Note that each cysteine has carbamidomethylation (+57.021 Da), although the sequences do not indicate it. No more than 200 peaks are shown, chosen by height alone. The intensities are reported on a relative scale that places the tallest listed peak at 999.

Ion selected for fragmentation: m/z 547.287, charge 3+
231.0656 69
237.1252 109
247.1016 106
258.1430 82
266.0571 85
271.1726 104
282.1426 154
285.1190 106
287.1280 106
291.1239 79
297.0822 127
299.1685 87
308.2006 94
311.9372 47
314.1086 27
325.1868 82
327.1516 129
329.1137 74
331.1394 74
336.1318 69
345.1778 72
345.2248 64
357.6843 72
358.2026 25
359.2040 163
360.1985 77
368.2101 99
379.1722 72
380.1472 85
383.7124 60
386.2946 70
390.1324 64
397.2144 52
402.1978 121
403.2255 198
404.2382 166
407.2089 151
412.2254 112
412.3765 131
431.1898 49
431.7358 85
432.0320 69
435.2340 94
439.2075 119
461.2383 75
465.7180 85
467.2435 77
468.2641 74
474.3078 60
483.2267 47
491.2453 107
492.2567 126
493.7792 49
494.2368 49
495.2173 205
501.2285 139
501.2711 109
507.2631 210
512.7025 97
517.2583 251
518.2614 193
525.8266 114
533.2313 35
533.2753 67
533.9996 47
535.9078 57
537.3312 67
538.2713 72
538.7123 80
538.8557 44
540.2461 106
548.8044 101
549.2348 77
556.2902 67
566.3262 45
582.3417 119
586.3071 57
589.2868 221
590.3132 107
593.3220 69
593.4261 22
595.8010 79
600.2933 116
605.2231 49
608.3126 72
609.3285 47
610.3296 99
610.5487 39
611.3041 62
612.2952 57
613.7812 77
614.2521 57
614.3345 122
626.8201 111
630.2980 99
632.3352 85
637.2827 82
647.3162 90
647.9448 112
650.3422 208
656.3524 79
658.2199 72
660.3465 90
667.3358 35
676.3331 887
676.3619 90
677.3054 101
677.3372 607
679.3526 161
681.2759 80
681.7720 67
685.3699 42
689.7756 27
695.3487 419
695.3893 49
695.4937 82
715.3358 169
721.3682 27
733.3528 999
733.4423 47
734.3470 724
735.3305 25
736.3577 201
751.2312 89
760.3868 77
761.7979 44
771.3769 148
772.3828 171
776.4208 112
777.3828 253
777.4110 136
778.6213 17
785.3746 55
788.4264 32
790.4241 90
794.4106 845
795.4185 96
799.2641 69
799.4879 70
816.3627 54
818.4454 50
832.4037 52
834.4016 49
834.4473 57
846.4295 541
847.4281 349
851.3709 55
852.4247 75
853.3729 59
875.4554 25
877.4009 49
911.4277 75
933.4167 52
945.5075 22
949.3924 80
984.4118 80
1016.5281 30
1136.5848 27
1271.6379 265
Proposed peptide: GQLAHTSVLGSADVER 0.99
Mods: none | Intensity explained: 36% | Bond coverage: 9 of 15 | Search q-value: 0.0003 | Protein: Beta-lactamase family protein (CCNA_03294, A0A0H3CB89) | Taxon: Caulobacter vibrioides
Ions assigned:
733.3528 → y7
676.3331 → y6
794.4106 → b8
677.3372 → y6 isotope
846.4295 → y8
695.3487 → b7
847.4281 → y8 isotope
777.3828 → b8-NH3
589.2868 → y5
507.2631 → b5
403.2255 → y3
715.3358 → y7-H2O
282.1426 → b3-NH3
501.2285 → y4-NH3
626.8201 → y12-H2O++
590.3132 → b6-H2O
287.1280 → y2-NH3
271.1726 → a3
795.4185 → b8 isotope
299.1685 → b3
258.1430 → internal LGS
608.3126 → b6
945.5075 → y9

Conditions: Taxon: Caulobacter vibrioides NA1000. Sample details: strain: NA1000; material: whole cells. The proteins were cleaved with trypsin. Spectrometer: timsTOF Pro.